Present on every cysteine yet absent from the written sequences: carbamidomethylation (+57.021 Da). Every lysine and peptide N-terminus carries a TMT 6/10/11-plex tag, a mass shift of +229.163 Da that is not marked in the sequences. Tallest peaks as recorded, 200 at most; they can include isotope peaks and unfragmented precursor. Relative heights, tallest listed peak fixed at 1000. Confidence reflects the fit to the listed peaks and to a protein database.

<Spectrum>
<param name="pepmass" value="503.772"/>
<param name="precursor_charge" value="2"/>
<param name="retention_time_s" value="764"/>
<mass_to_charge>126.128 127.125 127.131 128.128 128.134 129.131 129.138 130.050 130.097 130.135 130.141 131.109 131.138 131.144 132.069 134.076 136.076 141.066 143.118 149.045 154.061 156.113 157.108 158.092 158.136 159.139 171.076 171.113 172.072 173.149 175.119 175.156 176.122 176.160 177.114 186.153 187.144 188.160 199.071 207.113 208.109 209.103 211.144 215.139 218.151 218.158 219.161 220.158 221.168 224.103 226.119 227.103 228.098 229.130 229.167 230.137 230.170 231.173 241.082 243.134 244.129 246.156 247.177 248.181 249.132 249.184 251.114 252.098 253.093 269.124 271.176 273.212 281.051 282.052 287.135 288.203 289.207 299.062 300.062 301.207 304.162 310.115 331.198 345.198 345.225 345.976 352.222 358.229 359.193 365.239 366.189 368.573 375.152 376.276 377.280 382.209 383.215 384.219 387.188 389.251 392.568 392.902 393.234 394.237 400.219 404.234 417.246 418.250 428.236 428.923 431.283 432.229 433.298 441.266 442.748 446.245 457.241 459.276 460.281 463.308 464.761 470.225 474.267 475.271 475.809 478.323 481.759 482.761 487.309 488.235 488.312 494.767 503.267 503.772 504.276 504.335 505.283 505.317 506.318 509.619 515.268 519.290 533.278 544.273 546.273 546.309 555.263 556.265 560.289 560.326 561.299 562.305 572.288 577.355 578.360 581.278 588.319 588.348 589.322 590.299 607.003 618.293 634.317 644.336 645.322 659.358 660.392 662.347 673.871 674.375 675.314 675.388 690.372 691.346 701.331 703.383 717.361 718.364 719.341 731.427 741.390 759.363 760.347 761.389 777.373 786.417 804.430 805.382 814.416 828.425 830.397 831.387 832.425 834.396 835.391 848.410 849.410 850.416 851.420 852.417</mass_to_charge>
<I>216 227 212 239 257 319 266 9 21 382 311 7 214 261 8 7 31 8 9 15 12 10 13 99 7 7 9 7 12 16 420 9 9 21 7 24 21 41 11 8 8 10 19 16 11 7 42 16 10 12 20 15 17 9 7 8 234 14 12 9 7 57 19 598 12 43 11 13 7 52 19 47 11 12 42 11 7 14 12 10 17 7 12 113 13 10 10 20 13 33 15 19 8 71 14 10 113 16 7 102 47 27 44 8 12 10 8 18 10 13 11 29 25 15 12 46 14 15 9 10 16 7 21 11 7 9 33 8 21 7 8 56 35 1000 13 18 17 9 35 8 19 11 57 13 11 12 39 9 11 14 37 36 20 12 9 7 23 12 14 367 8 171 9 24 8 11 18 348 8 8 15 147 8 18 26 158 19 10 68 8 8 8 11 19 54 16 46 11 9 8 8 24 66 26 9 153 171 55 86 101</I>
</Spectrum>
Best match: DTSGLER [99%]
PTMs: only the fixed ones; Molecular formula: C38[13C]4H72N11[15N]O16; Monoisotopic mass: 1005.5294 Da; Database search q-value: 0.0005; Source protein: Pinin (Pnn, D3ZAY8); Residues: 668-674; Taxon: Rattus norvegicus; Order not shown by the fragments: none
Fragment annotation: 503.772 precursor++, 175.119 y1, 130.135 reporter, 590.299 b4, 662.347 y6, 129.131 reporter, 130.141 reporter, 129.138 reporter, 131.144 reporter, 128.134 reporter, 128.128 reporter, 230.170 intact tag, 127.125 reporter, 126.128 reporter, 131.138 reporter, 127.131 reporter, 703.383 b5, 675.388 a5, 345.198 b1, 158.092 y1-NH3, 832.425 b6, 533.278 b3, 494.767 precursor-H2O++, 446.245 b2, 804.430 a6, 287.135 y2-NH3, 561.299 y5, 562.305 a4, 644.336 y6-H2O, 474.267 y4, 572.288 b4-H2O, 515.268 b3-H2O, 418.250 a2, 304.162 y2, 231.173 intact tag isotope, 457.241 y4-NH3, 359.193 int. TSGL, 157.108 y1-H2O, 504.276 precursor++ isotope, 544.273 y5-NH3, 400.219 y3-NH3, 475.271 y4 isotope, 428.236 b2-H2O, 176.122 y1 isotope, 814.416 b6-H2O, 417.246 y3, 645.322 y6-NH3, 387.188 int. SGLE

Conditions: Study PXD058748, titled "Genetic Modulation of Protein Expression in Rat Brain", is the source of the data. Sample: Rattus norvegicus. Experimental condition: material: whole brain. Peptides were produced with trypsin as the protease. Setup: Orbitrap Fusion, HCD.